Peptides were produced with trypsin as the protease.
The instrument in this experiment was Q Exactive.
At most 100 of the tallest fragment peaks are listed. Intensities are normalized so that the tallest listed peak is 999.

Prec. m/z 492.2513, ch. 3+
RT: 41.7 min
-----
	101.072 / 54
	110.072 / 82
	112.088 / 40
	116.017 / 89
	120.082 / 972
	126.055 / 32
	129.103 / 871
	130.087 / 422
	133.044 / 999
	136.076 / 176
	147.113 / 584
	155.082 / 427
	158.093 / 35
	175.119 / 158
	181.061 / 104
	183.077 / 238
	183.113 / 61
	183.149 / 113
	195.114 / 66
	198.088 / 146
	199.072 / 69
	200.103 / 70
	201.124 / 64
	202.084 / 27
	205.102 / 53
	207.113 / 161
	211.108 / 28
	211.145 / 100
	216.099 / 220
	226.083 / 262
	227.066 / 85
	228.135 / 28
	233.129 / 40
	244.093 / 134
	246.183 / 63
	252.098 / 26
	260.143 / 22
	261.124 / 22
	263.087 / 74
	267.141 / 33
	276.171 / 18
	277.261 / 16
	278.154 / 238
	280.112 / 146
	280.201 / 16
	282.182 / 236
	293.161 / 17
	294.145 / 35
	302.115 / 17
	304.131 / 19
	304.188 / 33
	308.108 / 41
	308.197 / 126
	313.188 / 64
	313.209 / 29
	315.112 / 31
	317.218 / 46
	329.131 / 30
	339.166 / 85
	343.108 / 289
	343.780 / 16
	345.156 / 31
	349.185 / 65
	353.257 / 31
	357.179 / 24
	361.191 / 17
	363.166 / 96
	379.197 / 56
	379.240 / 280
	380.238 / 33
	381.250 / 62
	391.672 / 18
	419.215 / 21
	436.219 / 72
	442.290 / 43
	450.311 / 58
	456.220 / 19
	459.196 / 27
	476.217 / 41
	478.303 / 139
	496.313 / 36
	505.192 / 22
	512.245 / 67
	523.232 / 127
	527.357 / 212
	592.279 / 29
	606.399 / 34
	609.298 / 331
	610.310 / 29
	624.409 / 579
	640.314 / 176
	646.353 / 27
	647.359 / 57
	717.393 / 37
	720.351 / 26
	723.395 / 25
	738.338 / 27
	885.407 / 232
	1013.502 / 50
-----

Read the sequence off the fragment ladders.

Charge 3+ and m/z 492.2513 put the neutral mass of the precursor at 1473.732 Da.

y-ion series, C-terminus onward, starting at 19.018 (water plus a proton):
y1 175.119: +156.101 = R
y3 349.185: +174.066 = tentatively S + S
y4 512.245: +163.060 = Y
y5 609.298: +97.053 = P
y6 738.338: +129.040 = E
y7 885.407: +147.069 = F
y8 1013.502: +128.095 = K
Last y ion to whole peptide (MH+): 461.24 = an open gap

So far the sequence reads (461.24 Da)KFEPY(174.066 Da)R, with masses in place of the unread parts.

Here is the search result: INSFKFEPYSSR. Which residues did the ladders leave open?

461.24: INSF, 461.227 by calculation
174.066: SS, 174.064 by calculation
Total: 1473.725 Da calculated, 1473.732 Da from the precursor.

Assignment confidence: firm, 99%
Ion assignments:
y1 175.119
y3 349.185
y4 512.245
y5 609.298
y6 738.338
y7 885.407
y8 1013.502
b2 228.135
y1-NH3 158.093
y5-NH3 592.279
b2-NH3 211.108
immonium R-NH3 112.088
immonium F 120.082
immonium Y 136.076
Probable co-eluting peptide: QDLPPLAVK (2+, m/z 490.79): y1 147.113, b2 244.093, y2 246.183, y3 317.218, b3 357.179, y5 527.357, y6 624.409